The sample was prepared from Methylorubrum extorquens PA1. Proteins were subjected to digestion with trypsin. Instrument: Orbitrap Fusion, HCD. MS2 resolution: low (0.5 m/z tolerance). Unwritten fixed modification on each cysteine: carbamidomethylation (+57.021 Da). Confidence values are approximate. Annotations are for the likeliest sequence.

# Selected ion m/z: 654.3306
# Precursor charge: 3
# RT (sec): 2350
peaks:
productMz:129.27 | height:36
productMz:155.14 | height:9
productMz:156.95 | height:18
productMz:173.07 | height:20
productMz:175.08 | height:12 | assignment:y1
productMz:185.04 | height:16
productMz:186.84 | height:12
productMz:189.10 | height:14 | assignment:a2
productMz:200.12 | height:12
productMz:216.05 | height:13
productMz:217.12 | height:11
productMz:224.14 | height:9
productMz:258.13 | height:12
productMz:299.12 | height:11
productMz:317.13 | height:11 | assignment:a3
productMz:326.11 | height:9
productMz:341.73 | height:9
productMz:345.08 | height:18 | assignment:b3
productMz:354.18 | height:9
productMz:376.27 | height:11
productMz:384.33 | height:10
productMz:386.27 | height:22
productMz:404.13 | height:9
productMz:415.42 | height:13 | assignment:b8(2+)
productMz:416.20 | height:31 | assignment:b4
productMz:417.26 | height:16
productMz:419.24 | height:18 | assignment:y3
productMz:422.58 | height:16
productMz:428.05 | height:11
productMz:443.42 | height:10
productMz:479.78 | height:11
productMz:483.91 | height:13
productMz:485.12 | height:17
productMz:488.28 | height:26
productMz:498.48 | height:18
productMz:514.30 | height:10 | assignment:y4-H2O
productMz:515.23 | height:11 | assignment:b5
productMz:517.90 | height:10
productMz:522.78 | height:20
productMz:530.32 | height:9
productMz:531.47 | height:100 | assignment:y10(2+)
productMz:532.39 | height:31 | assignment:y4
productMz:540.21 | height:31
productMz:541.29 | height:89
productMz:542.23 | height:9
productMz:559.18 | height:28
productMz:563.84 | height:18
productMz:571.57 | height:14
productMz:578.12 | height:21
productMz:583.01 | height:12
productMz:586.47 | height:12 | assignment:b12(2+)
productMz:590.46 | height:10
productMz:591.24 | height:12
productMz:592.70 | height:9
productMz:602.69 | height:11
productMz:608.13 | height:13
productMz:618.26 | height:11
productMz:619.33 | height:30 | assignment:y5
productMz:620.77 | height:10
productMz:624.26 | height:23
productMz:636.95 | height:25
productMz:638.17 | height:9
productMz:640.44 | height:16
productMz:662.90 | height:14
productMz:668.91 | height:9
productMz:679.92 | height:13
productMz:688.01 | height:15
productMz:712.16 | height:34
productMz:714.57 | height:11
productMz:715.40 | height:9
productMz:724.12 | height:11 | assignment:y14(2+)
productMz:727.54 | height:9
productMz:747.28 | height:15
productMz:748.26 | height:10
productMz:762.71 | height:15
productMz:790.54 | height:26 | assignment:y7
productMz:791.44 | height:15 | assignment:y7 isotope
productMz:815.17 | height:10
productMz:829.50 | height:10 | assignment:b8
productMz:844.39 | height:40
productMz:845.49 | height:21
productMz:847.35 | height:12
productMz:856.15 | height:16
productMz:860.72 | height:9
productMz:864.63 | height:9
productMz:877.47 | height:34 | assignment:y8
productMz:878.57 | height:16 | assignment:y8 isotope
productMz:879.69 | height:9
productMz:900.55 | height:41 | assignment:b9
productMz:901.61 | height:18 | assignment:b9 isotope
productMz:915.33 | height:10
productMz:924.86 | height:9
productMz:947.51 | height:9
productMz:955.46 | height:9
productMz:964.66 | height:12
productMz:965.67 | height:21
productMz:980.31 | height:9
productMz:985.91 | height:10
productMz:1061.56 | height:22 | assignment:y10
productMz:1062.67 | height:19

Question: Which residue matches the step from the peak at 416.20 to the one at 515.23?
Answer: The difference is 99.03, which corresponds to valine (V), residue mass 99.07.

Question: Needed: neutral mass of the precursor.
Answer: 1959.970 Da, the result of (m/z minus 1.00728) times 3.

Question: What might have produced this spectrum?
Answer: SEQAVKDAAPSSGNSILMR
Estimated probability: 0.99

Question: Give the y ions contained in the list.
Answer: y1, y3, y4, y5, y7, y8, y10 and y14.

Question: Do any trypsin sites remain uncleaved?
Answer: 1 found, after K6.

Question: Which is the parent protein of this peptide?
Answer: Uncharacterized protein (KEC54_03890, A0AAX3WIY2), residues 2 to 20 (shared; other genes: 1).

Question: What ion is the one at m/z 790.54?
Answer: m/z 790.54 corresponds to y7, i.e. the last 7 residues (GNSILMR), charge 1+.